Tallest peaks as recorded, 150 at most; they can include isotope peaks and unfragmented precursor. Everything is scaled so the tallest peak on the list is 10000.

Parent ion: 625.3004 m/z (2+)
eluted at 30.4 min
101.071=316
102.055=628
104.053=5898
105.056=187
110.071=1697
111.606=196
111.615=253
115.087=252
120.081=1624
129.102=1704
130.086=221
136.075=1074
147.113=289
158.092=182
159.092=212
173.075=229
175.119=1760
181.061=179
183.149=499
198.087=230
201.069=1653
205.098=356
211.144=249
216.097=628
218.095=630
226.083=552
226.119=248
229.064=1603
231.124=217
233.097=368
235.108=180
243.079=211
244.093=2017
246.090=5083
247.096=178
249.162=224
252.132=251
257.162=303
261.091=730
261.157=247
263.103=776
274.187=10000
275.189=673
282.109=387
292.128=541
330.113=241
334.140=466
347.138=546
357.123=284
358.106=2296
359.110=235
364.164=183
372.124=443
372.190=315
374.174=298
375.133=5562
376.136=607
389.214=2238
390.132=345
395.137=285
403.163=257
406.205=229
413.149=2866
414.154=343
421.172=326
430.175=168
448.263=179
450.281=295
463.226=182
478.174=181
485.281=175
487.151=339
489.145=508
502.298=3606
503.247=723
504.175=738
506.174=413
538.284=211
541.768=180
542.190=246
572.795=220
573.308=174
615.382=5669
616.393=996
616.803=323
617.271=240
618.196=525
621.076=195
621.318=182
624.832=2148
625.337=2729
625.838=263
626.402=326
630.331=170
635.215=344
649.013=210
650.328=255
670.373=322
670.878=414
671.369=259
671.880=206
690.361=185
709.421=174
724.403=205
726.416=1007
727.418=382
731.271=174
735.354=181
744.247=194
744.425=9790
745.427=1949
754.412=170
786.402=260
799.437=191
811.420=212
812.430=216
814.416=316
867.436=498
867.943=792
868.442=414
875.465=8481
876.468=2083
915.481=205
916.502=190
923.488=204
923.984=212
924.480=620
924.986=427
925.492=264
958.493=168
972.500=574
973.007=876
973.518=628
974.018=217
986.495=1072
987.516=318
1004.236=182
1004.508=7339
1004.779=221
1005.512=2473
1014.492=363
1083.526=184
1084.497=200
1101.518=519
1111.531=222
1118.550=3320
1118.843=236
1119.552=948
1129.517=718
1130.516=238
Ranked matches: {"MNEMEIIDVR": 0.99}
PTMs: none | Calculated mass: 1248.5842 Da | Precursor mass error: +1.6 ppm | Backbone bonds with an ion: 9 of 9 | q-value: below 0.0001 | Protein: Enolase (eno, A0AAX0WI26) | Protein positions: 1-10 | Protein's organism: Akkermansia muciniphila | Measured neutral mass: 1248.586 Da
Explained peaks:
mz,ion
274.187,y2
744.425,y6
875.465,y7
1004.508,y8
104.053,Imm-M
615.382,y5
375.133,b3
246.090,b2
502.298,y4
1118.550,y9
1005.512,y8 isotope
358.106,b3-NH3
389.214,y3
876.468,y7 isotope
244.093,internal NE
745.427,y6 isotope
175.119,y1
229.064,b2-NH3
986.495,y8-H2O
726.416,y6-H2O
1119.552,y9 isotope
504.175,internal NEME
261.091,internal EM
275.189,y2 isotope
218.095,a2
102.055,Imm-E
216.097,internal NE-CO
376.136,b3 isotope
226.083,internal NE-H2O
347.138,a3
618.196,b5-NH3
1101.518,y9-NH3
489.145,b4-NH3
372.124,internal EME-H2O
506.174,b4
727.418,y6-H2O isotope
233.097,internal EM-CO
390.132,internal EME
635.215,b5
372.190,y3-NH3
257.162,y2-NH3
374.174,internal MEI
357.123,b3-H2O
359.110,b3-NH3 isotope
243.079,internal EM-H2O
105.056,Imm-M isotope
158.092,y1-NH3
247.096,b2 isotope
731.271,b6-NH3

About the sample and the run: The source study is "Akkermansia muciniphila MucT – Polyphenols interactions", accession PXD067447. Derived from Akkermansia muciniphila ATCC BAA-835. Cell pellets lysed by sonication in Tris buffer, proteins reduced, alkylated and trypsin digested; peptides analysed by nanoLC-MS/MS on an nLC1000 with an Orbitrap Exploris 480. Conditions of this sample: strain: MucT (ATCC BAA-835); material: cells; medium: basal medium; treatment: vehicle control; time: 12 h. The peptides come from proteins digested with trypsin. The measurements used Orbitrap Exploris 480 as the mass spectrometer and HCD for fragmentation.